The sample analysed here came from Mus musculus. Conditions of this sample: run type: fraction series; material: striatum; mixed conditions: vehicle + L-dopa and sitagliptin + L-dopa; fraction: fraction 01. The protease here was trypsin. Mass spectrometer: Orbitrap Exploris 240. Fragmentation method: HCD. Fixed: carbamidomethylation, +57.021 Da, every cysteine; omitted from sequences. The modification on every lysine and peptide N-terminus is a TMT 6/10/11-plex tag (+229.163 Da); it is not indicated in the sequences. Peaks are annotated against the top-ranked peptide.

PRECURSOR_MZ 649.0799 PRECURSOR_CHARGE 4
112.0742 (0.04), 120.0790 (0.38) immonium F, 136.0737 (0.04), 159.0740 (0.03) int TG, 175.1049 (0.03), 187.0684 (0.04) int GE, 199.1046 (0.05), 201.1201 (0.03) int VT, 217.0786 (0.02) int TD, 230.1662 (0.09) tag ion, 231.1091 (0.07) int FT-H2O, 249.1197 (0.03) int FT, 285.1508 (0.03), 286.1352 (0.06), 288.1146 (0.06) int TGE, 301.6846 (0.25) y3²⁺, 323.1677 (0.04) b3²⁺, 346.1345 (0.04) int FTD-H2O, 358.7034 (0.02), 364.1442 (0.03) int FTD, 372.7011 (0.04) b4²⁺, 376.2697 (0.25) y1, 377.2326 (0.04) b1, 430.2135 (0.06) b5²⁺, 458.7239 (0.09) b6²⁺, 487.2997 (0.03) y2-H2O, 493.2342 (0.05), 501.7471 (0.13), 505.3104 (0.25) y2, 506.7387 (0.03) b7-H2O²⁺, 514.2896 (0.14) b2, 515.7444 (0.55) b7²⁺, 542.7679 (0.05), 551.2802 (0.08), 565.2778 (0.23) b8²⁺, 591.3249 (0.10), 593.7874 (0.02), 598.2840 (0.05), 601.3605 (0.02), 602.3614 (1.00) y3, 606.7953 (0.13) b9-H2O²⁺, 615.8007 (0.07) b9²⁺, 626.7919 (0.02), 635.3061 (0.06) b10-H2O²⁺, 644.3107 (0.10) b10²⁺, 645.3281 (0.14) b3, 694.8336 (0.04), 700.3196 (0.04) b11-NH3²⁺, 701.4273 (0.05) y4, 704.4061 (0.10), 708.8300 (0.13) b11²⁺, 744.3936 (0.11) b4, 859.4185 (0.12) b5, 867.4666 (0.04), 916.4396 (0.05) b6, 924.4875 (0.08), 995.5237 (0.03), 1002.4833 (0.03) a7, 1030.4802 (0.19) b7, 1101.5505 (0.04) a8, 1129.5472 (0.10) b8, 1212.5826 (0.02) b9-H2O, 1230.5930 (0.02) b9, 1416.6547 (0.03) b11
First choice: FHMVDGNVTGEFTDLVPEK
Confidence in the match: near certain
Modified residues: only the fixed ones | Elemental formula: C111[13C]8H183N25[15N]2O35S | Calculated monoisotopic mass: 2592.3300 Da | Backbone bonds with an ion: 15 of 18 | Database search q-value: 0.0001